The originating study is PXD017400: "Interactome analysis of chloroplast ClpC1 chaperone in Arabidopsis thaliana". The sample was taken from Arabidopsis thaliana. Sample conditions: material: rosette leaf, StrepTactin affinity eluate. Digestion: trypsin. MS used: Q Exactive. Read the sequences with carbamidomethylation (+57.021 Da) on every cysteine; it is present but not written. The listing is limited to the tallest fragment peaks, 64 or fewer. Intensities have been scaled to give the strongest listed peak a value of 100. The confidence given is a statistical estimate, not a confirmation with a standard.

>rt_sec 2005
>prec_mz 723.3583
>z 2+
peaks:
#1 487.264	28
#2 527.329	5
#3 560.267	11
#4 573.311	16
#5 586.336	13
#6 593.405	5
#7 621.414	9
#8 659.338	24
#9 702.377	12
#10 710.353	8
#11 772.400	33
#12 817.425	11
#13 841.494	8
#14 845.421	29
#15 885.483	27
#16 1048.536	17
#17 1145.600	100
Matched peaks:
1145.600	y10
772.400	y7
487.264	y4
885.483	y8
659.338	int PYLGEV
586.336	y5
Possible sequences: {"NGEPYLGEVWPGK": 0.99}
Molecular formula: C67H96N16O20 | Intensity explained: 63% | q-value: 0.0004 | Order not fixed by the main ion series: N1-E3, P4-Y5, G7-E8, W10-K13